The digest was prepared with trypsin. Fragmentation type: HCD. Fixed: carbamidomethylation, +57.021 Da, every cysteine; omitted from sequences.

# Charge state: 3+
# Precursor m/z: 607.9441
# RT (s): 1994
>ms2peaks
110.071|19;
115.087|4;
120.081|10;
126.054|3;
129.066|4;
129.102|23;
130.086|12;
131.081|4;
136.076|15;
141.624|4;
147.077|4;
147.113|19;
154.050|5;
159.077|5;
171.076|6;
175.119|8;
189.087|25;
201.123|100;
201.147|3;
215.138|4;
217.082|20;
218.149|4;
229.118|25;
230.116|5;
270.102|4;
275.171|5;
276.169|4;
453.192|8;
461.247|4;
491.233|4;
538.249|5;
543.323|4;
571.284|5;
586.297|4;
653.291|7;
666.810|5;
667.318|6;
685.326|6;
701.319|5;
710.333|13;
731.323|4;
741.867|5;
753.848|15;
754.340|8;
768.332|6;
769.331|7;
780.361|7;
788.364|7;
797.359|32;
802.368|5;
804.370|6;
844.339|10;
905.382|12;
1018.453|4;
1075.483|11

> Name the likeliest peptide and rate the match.
DLSSSSGLGLHDSSSNMK, 90%

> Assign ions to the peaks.
ion	m/z
immonium H	110.071
y1-H2O	129.102
y1-NH3	130.086
y1	147.113
a2	201.123
b2	229.118
y8++	453.192
y10++	538.249
y6	653.291
y13++	666.810
y13++ 13C	667.318
y14-H2O++	701.319
y14++	710.333
y15++	753.848
y7	768.332
y16-H2O++	788.364
y16++	797.359
b9	804.370
y8	905.382
y9	1018.453
y10	1075.483

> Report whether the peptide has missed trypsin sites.
No.

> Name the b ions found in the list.
b2 and b9.